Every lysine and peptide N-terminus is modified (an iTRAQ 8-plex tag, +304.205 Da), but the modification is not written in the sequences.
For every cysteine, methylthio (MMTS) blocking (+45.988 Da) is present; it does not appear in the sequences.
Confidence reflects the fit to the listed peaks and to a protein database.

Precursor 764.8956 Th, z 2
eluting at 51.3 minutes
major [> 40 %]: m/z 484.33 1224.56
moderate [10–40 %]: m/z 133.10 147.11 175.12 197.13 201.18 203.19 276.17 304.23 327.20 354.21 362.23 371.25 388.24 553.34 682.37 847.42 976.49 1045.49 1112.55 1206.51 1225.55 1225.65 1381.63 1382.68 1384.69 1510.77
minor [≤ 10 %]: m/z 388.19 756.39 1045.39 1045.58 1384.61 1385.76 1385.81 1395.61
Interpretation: TFEVCDLPVR (good)
Modified residues: only the fixed ones
Mass error: +2.2 ppm
Species: Homo sapiens
Neutral mass: 1527.777 Da
Stretches of unproven order: T1-E3, V4-D6, L7-V9
Fragment assignments:
484.33,y4
354.21,y3-NH3
175.12,y1
682.37,b3
847.42,y7
756.39,prec-NH3^2

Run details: This sample is of Homo sapiens origin. Conditions of this sample: strain: Calu-3; material: cells. Enzyme: trypsin. Instrument: TripleTOF 5600.